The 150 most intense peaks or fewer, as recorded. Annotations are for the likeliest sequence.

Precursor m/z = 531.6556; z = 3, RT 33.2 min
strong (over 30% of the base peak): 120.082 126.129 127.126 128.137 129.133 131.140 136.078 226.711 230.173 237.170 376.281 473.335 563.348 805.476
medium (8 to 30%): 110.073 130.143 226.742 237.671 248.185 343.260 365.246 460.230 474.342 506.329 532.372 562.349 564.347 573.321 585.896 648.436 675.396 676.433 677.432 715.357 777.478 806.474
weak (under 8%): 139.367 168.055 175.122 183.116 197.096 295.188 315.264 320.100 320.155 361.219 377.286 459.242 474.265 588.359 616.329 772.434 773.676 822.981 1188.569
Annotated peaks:
- y1 +K[TMT6plex], 376.281
- y2 +P, 473.335
- y2^2, 237.170
- y3 +D, 588.359
- y4 +S, 675.396
- b1 +[TMT6plex]-I, 343.260
- b2 +Y, 506.329
- b3 +G, 563.348
- b4 +L, 676.433
- b5 +E, 805.476
- a1, 315.264
- a4, 648.436
- a5, 777.478
- immonium Y, 136.078
- whole tag, 230.173
- reporter, 126.129
- reporter, 127.126
- reporter, 128.137
- reporter, 129.133
- reporter, 130.143
- reporter, 131.140
- y2^2+i, 237.671
- y1+i, 377.286
- y2+i, 474.342
- b3+i, 564.347
- b4+i, 677.432
- b5+i, 806.474
Best hit: [TMT6plex]-IYGLELSDPK[TMT6plex] (99%)
Modified residues: a TMT 6/10/11-plex tag on the N-terminus and a TMT 6/10/11-plex tag on K10
Monoisotopic mass: 1591.9227 Da
Intensity explained: 70%
Cleavages seen: 9 of 9
Stretches of unproven order: none

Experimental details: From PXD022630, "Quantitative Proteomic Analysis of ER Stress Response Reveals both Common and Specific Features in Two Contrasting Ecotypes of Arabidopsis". This sample is of Arabidopsis thaliana origin. Experimental condition: material: whole seedlings. The proteins had been digested by trypsin. Which instrument and fragmentation? Q Exactive and HCD.